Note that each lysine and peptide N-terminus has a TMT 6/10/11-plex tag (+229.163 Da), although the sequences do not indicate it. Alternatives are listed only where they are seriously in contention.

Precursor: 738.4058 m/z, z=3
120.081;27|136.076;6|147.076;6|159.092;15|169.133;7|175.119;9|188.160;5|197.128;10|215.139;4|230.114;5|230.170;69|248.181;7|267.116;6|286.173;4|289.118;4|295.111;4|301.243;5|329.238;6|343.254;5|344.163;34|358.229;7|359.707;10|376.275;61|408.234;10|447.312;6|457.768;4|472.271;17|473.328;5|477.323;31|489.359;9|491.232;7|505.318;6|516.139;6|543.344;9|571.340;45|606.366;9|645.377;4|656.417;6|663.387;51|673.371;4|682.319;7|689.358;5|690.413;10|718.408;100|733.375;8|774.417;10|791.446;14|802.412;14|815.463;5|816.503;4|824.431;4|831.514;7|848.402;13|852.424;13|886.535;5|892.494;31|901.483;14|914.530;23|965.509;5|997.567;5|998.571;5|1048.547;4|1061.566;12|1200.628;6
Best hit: QNVFPVM(ox)FLTQGETK
Conf.: 0.99
Mods: oxidation on M7; Theoretical neutral mass: 2212.1968 Da; Precursor error: -0.5 ppm; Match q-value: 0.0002; Residues whose order the peaks leave open: F8-L9
Annotated peaks:
120.081 imm F
169.133 int. PV-CO
197.128 int. PV
215.139 int. LT
230.114 int. TQ
230.170 whole tag
267.116 int. M(ox)F-CO
295.111 int. M(ox)F
344.163 int. PVM(ox)
358.229 b1
376.275 y1
472.271 b2
477.323 y2
491.232 int. FPVM(ox)
543.344 a3
571.340 b3
606.366 y3
645.377 y4-H2O
663.387 y4
690.413 a4
718.408 b4
774.417 y5-NH3
791.446 y5
815.463 b5
886.535 a6
892.494 y6
914.530 b6
997.567 b7-CH4SO
998.571 b7-CH4SO+i
1061.566 b7

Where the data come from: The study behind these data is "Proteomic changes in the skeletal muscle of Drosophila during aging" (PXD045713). The sample comes from Drosophila melanogaster. Recorded for this sample: run type: fraction series; strain: w1118; material: thorax (skeletal muscle), male; mixed conditions: age 1 week and 8 weeks; fraction: 11. Digestion protease: trypsin. Fragment spectra were generated by HCD and measured on Orbitrap Fusion.